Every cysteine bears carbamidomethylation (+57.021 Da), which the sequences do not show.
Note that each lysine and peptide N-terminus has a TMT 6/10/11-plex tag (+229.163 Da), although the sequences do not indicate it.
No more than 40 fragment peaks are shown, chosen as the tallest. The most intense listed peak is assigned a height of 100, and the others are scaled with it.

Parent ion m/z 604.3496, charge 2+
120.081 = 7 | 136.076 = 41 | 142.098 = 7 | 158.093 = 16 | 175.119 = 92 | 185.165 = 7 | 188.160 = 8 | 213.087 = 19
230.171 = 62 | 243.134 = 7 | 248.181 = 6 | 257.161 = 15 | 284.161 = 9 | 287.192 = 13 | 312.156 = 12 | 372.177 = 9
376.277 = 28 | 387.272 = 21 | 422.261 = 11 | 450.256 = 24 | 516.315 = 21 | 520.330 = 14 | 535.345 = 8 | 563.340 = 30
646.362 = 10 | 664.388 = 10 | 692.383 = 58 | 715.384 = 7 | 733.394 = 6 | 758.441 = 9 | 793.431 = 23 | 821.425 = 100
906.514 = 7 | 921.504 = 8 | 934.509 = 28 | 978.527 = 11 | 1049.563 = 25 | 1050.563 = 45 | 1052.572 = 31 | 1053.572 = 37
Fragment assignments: 175.119: y1 +R, 387.272: y3 +LV, 516.315: y4 +E, 758.441: y6 +LE, 921.504: y7 +Y, 287.192: b1 +G, 450.256: b2 +Y, 563.340: b3 +L, 692.383: b4 +E, 821.425: b5 +E, 934.509: b6 +L, 158.093: y1-17, 257.161: y2-17, 422.261: a2, 535.345: a3, 664.388: a4, 793.431: a5, 906.514: a6, 243.134: internal LE, 372.177: internal LEE, 136.076: imm(Y), 230.171: whole tag
Putative peptide: GYLEELVR 0.99
Modifications: only the fixed ones | Chemical formula: C52[13C]4H91N12[15N]O16 | Calculated mass: 1206.6811 Da | Error: +2.9 ppm | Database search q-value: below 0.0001 | Observed mass: 1206.685 Da

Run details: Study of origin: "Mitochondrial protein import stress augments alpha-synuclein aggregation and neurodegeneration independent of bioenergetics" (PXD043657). Biological source: Mus musculus. Sample conditions: material: spinal cord, Triton X-100 insoluble fraction; extract: 0.5% Triton X-100 insoluble fraction. Digestion of the proteins employed trypsin. Instrument: Orbitrap Fusion Lumos.